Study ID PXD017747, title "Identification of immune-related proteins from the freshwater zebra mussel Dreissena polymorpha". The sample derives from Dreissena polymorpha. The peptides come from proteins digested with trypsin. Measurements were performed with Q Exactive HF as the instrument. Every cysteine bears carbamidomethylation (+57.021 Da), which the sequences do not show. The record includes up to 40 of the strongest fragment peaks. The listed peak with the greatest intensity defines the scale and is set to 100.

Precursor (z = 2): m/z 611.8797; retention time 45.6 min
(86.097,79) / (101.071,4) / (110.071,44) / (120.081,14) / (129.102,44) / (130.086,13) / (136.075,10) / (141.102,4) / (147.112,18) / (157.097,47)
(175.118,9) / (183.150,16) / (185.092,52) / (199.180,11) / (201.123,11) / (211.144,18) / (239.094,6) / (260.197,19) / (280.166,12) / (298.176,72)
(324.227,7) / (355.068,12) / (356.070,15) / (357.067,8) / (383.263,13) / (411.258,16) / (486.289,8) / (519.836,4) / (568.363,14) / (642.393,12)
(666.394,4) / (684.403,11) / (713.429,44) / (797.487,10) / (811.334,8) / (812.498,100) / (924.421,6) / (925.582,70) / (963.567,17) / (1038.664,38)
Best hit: SPLIVARPELK
Confidence in the match: 0.99
Next best: -
Chemical formula: C56H99N15O15
Monoisotopic mass: 1221.7445 Da
Mass error: +0.3 ppm
Explained intensity: 80%
Precursor neutral mass: 1221.745 Da
Order taken from the database: P8-E9
Identified fragments:
147.112 → y1
260.197 → y2
486.289 → y4
642.393 → y5
713.429 → y6
812.498 → y7
925.582 → y8
1038.664 → y9
519.836 → y9++
568.363 → y10++
185.092 → b2
298.176 → b3
411.258 → b4
963.567 → b9
129.102 → y1-H2O
130.086 → y1-NH3
280.166 → b3-H2O
157.097 → a2
383.263 → a4
183.150 → int(PL-CO)
211.144 → int(PL)
324.227 → int(PLI)
86.097 → imm L/I